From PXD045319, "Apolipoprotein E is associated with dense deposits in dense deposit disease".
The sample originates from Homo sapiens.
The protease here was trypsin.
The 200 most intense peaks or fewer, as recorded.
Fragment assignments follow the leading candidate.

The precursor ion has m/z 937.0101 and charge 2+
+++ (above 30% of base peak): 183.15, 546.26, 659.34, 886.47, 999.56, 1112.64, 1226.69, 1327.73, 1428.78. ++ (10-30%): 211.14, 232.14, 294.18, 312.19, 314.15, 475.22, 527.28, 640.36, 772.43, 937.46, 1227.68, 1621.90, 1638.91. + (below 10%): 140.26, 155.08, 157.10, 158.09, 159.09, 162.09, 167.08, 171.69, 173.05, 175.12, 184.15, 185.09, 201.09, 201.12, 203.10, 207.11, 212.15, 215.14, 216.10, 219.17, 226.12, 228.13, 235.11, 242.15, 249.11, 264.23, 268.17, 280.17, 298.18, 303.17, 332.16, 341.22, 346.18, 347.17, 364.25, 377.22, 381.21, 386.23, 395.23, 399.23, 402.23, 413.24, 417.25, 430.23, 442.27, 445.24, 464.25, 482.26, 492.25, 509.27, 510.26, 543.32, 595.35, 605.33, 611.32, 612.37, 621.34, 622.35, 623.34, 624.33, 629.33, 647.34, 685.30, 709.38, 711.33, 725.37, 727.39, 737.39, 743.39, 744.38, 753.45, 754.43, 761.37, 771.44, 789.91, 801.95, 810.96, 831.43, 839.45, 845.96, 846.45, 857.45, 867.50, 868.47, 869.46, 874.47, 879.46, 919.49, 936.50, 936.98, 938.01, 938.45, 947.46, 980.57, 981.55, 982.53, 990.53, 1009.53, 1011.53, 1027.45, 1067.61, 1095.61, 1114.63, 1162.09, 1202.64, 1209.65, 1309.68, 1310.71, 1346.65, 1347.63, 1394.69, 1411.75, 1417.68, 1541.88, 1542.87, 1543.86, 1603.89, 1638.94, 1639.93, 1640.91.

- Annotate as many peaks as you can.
    157.10 internal SP-CO
  158.09 y1-NH3
  167.08 internal SP-H2O
  175.12 y1
  183.15 internal PL-CO
  184.15 internal PL-CO+i
  185.09 internal SP
  201.09 internal AE
  203.10 internal TT
  207.11 a2
  211.14 internal PL
  212.15 internal PL+i
  215.14 internal LT
  216.10 internal TN
  228.13 internal NL
  232.14 y2
  235.11 b2
  280.17 internal SPL-H2O
  294.18 internal PLT-H2O
  298.18 internal SPL
  312.19 internal PLT
  314.15 b3-H2O
  332.16 b3
  341.22 internal NLI
  346.18 y3
  399.23 internal SPLT
  413.24 internal PLTT
  417.25 a4
  430.23 internal LTTN
  442.27 internal TNLI
  445.24 b4
  475.22 y4
  527.28 internal PLTTN
  546.26 y5
  605.33 y11-NH3^2
  629.33 b6-H2O
  640.36 internal PLTTNL
  647.34 b6
  659.34 y6
  761.37 b7
  771.44 y14^2
  772.43 y7
  810.96 y15-H2O^2
  857.45 b8-NH3
  868.47 y8-H2O
  869.46 y8-NH3
  874.47 b8
  886.47 y8
  981.55 y9-H2O
  982.53 y9-NH3
  999.56 y9
  1095.61 y10-NH3
  1112.64 y10
  1209.65 y11-NH3
  1226.69 y11
  1310.71 y12-NH3
  1327.73 y12
  1411.75 y13-NH3
  1428.78 y13
  1621.90 y15-NH3
  1638.91 y15
  1639.93 y15+i

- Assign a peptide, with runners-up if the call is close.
  FSPLTTNLINLLAENGR
Assignment confidence: very high

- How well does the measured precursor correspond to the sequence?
  Calculation gives m/z 937.0125, hence an error of -2.6 ppm.

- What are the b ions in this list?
  b2, b3, b4, b6, b7 and b8.

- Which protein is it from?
  ATP synthase peripheral stalk subunit OSCP, mitochondrial (ATP5PO, P48047), residues 101 to 117.

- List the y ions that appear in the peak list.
  y1, y2, y3, y4, y5, y6, y7, y8, y9, y10, y11, y12, y13, y14 and y15.